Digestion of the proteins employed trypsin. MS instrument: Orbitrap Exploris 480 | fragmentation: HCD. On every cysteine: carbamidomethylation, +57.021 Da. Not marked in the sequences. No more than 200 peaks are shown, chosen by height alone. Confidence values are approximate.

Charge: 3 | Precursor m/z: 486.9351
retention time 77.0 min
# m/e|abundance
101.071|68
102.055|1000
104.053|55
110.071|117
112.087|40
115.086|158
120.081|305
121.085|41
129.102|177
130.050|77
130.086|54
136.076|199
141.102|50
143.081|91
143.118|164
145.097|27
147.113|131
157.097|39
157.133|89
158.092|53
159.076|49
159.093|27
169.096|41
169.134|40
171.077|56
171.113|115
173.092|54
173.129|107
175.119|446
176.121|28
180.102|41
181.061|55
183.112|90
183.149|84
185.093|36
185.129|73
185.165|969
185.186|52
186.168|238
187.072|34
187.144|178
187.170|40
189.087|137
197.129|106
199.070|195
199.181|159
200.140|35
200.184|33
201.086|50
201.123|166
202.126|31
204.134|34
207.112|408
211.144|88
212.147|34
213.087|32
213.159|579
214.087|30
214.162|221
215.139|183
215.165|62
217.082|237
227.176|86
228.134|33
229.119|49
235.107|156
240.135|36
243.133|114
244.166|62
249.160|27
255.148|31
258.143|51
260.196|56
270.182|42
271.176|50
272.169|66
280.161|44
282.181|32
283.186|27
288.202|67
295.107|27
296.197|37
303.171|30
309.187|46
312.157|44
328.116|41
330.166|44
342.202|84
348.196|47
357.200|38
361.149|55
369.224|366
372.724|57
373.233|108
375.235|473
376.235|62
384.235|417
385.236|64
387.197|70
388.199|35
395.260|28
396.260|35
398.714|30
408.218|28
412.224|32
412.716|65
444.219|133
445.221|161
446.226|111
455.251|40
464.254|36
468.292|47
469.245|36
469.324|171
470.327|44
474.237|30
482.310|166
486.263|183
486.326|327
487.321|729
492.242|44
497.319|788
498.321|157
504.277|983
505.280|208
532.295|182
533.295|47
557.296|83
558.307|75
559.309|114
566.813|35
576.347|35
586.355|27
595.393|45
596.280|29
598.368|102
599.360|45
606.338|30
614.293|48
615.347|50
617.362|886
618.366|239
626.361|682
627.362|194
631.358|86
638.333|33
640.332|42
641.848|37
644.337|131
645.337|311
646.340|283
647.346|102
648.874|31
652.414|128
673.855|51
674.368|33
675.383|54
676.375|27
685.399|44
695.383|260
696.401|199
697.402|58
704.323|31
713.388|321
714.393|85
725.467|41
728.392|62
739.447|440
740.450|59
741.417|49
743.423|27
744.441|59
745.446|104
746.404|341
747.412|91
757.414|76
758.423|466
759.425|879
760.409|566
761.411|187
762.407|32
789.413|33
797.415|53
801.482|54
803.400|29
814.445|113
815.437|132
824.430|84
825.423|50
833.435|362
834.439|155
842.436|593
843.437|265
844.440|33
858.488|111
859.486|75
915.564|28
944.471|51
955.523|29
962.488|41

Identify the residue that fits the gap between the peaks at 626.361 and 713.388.
The residue matching the gap of 87.027 is serine (S), residue mass 87.032.

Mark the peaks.
175.119 is y1, 288.202 is y2, 375.235 is y3, 504.277 is y4, 617.362 is y5, 309.187 is y5++, 746.404 is y6, 833.435 is y7, 384.235 is b4, 497.319 is b5, 249.160 is b5++, 626.361 is b6, 713.388 is b7, 357.200 is b7++, 842.436 is b8, 955.523 is b9, 158.092 is y1-NH3, 271.176 is y2-NH3, 486.263 is y4-H2O, 728.392 is y6-H2O, 408.218 is y7-H2O++, 944.471 is y8-H2O, 120.081 is b2-NH3++, 695.383 is b7-H2O, 348.196 is b7-H2O++, 824.430 is b8-H2O, 412.716 is b8-H2O++, 469.324 is a5, 598.368 is a6, 685.399 is a7, 814.445 is a8, 228.134 is int. VAG, 312.157 is int. LES-H2O, 330.166 is int. LES, 102.055 is immonium E, 112.087 is immonium R-NH3, 176.121 is y1 M+1, 376.235 is y3 M+1, 385.236 is b4 M+1, 470.327 is a5 M+1, 498.321 is b5 M+1, 505.280 is y4 M+1, 618.366 is y5 M+1, 627.362 is b6 M+1, 714.393 is b7 M+1, 747.412 is y6 M+1, 834.439 is y7 M+1, 843.437 is b8 M+1, 844.440 is b8 M+2

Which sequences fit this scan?
RVAGLESELESLR
ID confidence: 99%

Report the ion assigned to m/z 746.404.
What appears at m/z 746.404 is y6, namely the last 6 residues (ELESLR), charge 1+.

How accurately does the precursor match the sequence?
m/z calculated: 486.9352. Resulting error: -0.2 ppm.

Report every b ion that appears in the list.
b4, b5, b6, b7, b8 and b9.

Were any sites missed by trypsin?
1 altogether: after R1.